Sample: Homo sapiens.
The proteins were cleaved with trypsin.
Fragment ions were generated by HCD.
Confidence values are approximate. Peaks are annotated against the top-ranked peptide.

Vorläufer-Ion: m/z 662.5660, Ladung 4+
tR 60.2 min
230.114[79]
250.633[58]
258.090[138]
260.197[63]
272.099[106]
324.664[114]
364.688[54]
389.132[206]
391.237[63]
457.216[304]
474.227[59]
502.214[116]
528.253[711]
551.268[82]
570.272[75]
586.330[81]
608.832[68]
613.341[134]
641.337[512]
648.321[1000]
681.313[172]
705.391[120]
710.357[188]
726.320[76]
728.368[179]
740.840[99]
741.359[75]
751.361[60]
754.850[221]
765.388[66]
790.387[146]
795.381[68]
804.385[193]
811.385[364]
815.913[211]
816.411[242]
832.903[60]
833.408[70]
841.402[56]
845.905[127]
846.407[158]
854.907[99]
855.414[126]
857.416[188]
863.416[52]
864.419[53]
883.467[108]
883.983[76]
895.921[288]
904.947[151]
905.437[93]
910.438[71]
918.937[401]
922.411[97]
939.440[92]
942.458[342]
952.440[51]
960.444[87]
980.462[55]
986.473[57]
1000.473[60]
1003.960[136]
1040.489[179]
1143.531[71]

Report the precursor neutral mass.
M = (m/z − 1.00728) × 4 = 2646.235 Da.

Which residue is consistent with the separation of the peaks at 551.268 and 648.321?
For a gap of 97.053, the match is proline (P), with residue mass 97.053.

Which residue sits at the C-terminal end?
Lysine (K).

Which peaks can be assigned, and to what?
ion	m/z
internal TQ	230.114
internal PC[Carbamidomethyl]	258.090
y2	260.197
y5++	324.664
b7++	364.688
internal PC[Carbamidomethyl]M	389.132
y3	391.237
b4	457.216
internal PC[Carbamidomethyl]MI	502.214
b5	528.253
y4	551.268
a6	613.341
b6	641.337
y5	648.321
b12++	681.313
b7-H2O	710.357
b7	728.368
b13++	754.850
y12++	765.388
b14-H2O++	795.381
b14++	804.385
y6	811.385
y13++	815.913
y13++ isotope	816.411
b15-H2O++	845.905
b15-H2O++ isotope	846.407
b15++	854.907
b15++ isotope	855.414
b8	857.416
y14++	895.921
b16++	918.937
y7-NH3	922.411
y7	939.440
y15++	960.444
b17++	1000.473
y16++	1003.960
y8	1040.489

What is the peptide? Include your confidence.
{"ARNDALSEC[Carbamidomethyl]TSRFVTQYPC[Carbamidomethyl]MIK": "99%"}

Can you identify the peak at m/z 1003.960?
m/z 1003.960 corresponds to y16++, i.e. the last 16 residues (SECTSRFVTQYPCMIK), charge 2+.